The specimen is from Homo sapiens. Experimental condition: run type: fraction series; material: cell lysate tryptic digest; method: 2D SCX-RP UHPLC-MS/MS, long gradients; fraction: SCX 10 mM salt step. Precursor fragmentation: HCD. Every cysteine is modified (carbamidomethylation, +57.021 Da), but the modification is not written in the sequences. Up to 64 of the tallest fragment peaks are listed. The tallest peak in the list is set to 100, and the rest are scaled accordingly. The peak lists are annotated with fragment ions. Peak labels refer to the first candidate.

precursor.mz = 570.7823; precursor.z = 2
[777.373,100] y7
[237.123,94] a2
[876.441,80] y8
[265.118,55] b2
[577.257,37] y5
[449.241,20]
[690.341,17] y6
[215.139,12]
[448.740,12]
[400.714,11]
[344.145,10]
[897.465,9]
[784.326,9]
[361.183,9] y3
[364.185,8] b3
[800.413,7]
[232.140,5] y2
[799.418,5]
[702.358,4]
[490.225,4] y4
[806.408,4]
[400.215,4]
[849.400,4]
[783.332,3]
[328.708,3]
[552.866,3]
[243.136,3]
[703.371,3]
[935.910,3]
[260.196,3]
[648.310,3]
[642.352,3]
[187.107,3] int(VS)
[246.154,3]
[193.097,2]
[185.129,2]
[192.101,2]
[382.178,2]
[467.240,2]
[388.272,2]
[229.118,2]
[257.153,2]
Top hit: TYVSLSQ(deam)EGR (99%)
Mods: deamidation on Q7; Calculated mass: 1139.5459 Da; Source protein: Cytosolic acyl coenzyme A thioester hydrolase (ACOT7, O00154); Position in protein: 331-340; Organism: Homo sapiens